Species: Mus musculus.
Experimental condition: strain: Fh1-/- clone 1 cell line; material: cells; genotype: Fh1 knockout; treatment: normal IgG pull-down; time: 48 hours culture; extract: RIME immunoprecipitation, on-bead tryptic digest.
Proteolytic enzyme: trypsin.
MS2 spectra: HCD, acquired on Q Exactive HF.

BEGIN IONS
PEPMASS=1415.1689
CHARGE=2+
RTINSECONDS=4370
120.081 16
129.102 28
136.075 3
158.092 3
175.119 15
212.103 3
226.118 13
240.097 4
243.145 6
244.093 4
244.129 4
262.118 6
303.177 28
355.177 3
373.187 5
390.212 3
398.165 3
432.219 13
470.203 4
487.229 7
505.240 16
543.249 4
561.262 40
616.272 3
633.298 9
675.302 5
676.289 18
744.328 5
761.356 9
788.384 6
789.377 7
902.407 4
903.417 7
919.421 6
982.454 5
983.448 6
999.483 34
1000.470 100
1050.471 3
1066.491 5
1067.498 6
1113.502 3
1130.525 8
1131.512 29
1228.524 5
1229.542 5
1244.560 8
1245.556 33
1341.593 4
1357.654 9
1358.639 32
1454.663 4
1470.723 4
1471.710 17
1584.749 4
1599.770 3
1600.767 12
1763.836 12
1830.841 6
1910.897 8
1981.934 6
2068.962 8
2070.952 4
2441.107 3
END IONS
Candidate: FNKDQQSAFYEILNMPNLN[Deamidated]EEQR (0.98)
Modified residues: deamidation on N19
Formula: C123H185N33O42S
Monoisotopic mass: 2828.3076 Da
Share of listed intensity explained: 76%
Neutral mass: 2828.323 Da
Assignments: y1 +R 175.119, y2 +Q 303.177, y3 +E 432.219, y4 +E 561.262, y5 +N[Deamidated] 676.289, y6 +L 789.377, y7 +N 903.417, y8 +P 1000.470, y9 +M 1131.512, y10 +N 1245.556, y11 +L 1358.639, y13 +EI 1600.767, y14 +Y 1763.836, y15 +F 1910.897, y16 +A 1981.934, y17 +S 2068.962, b2 +FN 262.118, b3 +K 390.212, b4 +D 505.240, b5 +Q 633.298, b6 +Q 761.356, b8 +SA 919.421, b9 +F 1066.491, b10 +Y 1229.542, b13 +EIL 1584.749, y1-NH3 158.092, y4-H2O 543.249, y8-H2O 982.454, y8-NH3 983.448, y9-H2O 1113.502, y10-NH3 1228.524, b3-NH3 373.187, b4-H2O 487.229, b5-NH3 616.272, b6-NH3 744.328, b8-NH3 902.407, b12-NH3 1454.663, int. PN 212.103, int. NK 243.145, int. DQ 244.093, int. KD 244.129, Imm-F 120.081, Imm-Y 136.075, b9 isotope 1067.498